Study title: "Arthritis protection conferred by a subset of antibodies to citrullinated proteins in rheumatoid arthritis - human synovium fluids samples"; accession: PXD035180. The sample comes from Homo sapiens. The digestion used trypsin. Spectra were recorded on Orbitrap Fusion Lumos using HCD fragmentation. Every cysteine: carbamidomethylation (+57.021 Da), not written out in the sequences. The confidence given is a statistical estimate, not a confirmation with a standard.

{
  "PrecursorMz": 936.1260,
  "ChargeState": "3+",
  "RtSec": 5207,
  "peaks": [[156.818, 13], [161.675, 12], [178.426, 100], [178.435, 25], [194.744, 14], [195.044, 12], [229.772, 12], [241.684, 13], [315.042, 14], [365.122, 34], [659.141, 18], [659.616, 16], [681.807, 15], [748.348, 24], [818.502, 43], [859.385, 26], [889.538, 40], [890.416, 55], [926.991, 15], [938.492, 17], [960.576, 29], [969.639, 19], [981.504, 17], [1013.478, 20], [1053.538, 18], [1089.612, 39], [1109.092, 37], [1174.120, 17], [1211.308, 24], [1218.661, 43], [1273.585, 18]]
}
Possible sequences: {"ESDEETQIKVNWEEEAASGLLTSLK": "90%"}
Formula: C120H192N30O47
Calculated mass: 2805.3556 Da
Precursor mass error: +0.2 ppm
Bond coverage: 7 of 24
Protein match: Apolipoprotein B-100 (APOB, P04114)
Taxon: Homo sapiens
Observed mass: 2805.356 Da
Order not fixed by the main ion series: E1-E5, T6-N11, W12-E13, S18-K25
Ion assignments: {"y8+": 818.502, "b14++": 859.385, "y9+": 889.538, "y10+": 960.576, "y11+": 1089.612, "y20++": 1109.092, "y12+": 1218.661, "b11+": 1273.585}